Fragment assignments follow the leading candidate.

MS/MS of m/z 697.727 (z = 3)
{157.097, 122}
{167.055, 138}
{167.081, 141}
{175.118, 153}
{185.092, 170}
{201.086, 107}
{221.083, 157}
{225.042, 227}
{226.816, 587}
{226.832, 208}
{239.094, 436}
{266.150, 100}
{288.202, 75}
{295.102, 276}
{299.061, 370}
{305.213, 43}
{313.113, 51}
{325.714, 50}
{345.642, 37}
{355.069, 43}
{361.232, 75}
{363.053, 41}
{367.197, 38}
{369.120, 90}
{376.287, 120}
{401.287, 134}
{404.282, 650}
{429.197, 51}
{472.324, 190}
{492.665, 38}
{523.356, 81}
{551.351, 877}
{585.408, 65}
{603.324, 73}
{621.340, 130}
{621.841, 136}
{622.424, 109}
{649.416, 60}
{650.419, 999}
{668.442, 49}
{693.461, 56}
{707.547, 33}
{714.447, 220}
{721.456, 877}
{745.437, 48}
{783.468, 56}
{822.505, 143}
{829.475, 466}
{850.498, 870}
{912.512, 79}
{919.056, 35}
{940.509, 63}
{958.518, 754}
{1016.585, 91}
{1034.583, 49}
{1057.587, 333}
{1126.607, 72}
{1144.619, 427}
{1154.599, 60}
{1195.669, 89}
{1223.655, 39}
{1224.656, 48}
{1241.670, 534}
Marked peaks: 175.118 is y1+ +R, 288.202 is y2+ +L, 401.287 is y3+ +I, 472.324 is y4+ +A, 585.408 is y5+ +I, 714.447 is y6+ +T[+27.9949], 829.475 is y7+ +D, 958.518 is y8+ +E, 1057.587 is y9+ +V, 1144.619 is y10+ +S, 1241.670 is y11+ +P, 621.340 is y11++, 404.282 is b1+ +[+304.2071]-V, 551.351 is b2+ +F, 650.419 is b3+ +V, 721.456 is b4+ +A, 850.498 is b5+ +E, 1034.583 is b7+ +PS, 940.509 is y8-H2O+, 1126.607 is y10-H2O+, 1223.655 is y11-H2O+, 1224.656 is y11-NH3+, 376.287 is a1+, 523.356 is a2+, 622.424 is a3+, 693.461 is a4+, 822.505 is a5+, 157.097 is internal-PS-CO, 167.081 is internal-PS-H2O, 185.092 is internal-PS, 201.086 is internal-AE, 429.197 is internal-DT[+27.9949]IA, 305.213 is cleaved tag, 621.841 is y11++ isotope
Match: [+304.2071]-VFVAEPSVEDT[+27.9949]IAILR
Conf.: fairly confident
Mods: a TMTpro tag on the N-terminus and formylation on T11
Formula: C89[13C]7H156N20[15N]2O29
Calculated mass: 2090.1584 Da
Share of listed intensity explained: 72%
Backbone bonds with an ion: 15 of 15
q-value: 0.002

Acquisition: Enzymatic digestion was performed using trypsin. Source instrument: Orbitrap Fusion Lumos.